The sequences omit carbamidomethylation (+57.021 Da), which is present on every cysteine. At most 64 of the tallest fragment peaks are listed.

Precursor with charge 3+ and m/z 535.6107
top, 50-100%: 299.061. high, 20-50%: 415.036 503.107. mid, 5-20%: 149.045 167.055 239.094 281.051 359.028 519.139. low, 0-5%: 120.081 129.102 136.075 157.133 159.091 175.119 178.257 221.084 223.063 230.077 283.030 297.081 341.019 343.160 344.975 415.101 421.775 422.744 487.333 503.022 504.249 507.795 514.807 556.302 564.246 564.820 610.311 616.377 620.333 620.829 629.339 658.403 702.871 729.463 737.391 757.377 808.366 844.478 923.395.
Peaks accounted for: 175.119 [y1] | 658.403 [y6] | 844.478 [y7] | 422.744 [y7^2] | 507.795 [y9^2] | 564.820 [y10^2] | 629.339 [y11^2] | 702.871 [y12^2] | 556.302 [y10-NH3^2] | 620.333 [y11-H2O^2] | 620.829 [y11-NH3^2] | 120.081 [immonium F] | 159.091 [immonium W]
Candidates:
  EAFENGLWGKINAR, 0.90
Elemental formula: C72H109N21O21 | Precursor error: -0.3 ppm | Share of listed intensity explained: 8% | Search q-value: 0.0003 | Taxon: Mus musculus | Neutral mass: 1603.810 Da

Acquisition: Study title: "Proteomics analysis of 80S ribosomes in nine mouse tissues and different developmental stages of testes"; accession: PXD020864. Sample: Mus musculus. Sample details: material: liver; time: adult; extract: 80S ribosome (monosome) proteins. Digestion was done with trypsin. Acquisition: HCD on Orbitrap Fusion Lumos.